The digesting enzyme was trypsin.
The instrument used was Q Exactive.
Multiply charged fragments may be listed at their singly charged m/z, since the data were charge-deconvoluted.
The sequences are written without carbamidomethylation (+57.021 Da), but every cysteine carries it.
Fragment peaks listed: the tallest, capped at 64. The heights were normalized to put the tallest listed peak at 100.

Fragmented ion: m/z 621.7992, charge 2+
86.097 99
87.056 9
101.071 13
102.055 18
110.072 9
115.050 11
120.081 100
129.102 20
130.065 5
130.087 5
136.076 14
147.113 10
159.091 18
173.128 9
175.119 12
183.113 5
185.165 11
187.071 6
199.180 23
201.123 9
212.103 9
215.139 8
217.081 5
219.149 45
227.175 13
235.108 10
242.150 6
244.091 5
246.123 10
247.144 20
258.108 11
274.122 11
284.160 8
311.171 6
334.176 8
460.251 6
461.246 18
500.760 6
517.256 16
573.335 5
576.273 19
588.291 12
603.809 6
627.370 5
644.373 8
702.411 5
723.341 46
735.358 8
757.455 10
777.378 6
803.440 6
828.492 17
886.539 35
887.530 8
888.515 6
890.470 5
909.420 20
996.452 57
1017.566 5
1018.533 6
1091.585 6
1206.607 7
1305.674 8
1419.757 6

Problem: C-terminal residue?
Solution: Arginine [R].

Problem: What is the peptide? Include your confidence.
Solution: VFSWFDTQGR 99%

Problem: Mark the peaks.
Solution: 101.071: immonium Q, 120.081: immonium F, 159.091: immonium W, 175.119: y1, 219.149: a2, 247.144: b2, 334.176: b3, 461.246: y4, 576.273: y5, 723.341: y6, 909.420: y7, 996.452: y8